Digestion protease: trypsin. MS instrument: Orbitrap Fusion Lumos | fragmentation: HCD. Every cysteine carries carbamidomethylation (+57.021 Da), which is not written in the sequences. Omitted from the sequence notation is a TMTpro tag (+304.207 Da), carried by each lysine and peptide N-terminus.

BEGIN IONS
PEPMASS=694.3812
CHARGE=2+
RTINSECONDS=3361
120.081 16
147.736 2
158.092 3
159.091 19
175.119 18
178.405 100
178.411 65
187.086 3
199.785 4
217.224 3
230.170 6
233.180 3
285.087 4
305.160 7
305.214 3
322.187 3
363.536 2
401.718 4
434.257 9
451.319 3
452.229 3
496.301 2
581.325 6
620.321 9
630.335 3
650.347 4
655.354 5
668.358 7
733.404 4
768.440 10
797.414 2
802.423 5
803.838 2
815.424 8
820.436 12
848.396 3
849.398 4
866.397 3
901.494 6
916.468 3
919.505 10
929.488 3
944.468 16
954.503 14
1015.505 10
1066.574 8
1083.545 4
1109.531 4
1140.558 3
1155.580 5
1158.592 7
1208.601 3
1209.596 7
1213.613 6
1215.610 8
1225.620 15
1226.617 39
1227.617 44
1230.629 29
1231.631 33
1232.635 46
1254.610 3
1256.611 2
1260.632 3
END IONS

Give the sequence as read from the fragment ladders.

The precursor at m/z 694.3812, charge 2+, has a neutral mass of 1386.748 Da.

y ladder (C-terminus first), start = water + proton (19.018):
y1 175.119: +156.101 = R
y2 322.187: +147.068 = F
y ion 655.354: +333.167 = possibly F + W (order not shown)
y ion 768.440: +113.086 = L/I
y ion 954.503: +186.063 = possibly W, or A + D, or E + G (order not shown)
What remains between the final y ion and the whole peptide (MH+)? 433.25 = E with the terminal +304.21

b series from the N-terminal end, starting value H+ (1.007):
b1 434.257: +433.250 = E with the terminal +304.21
b ion 620.321: +186.064 = possibly W, or A + D, or E + G (order not shown)
b ion 733.404: +113.083 = L/I
b ion 820.436: +87.032 = S
b ion 919.505: +99.069 = V
b ion 1066.574: +147.069 = F
What remains between the final b ion and the whole peptide (MH+, less water)? 303.17 = possibly F + R (order not shown)

From these steps alone: E[186.064]LSVFFR. Mass does not tell L from I, so L stands for either.

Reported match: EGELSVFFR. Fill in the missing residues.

GE weighs 186.064, for the gap of 186.064.
The whole peptide comes to 1386.747 Da, against 1386.748 measured.

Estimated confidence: 0.99
Assigned peaks: 120.081 [imm F] | 158.092 [y1-NH3] | 175.119 [y1] | 305.160 [y2-NH3] | 305.214 [intact tag] | 322.187 [y2] | 434.257 [b1] | 452.229 [y3-NH3] | 620.321 [b3] | 655.354 [y5] | 733.404 [b4] | 768.440 [y6] | 802.423 [b5-H2O] | 820.436 [b5] | 901.494 [b6-H2O] | 919.505 [b6] | 954.503 [y8] | 1066.574 [b7]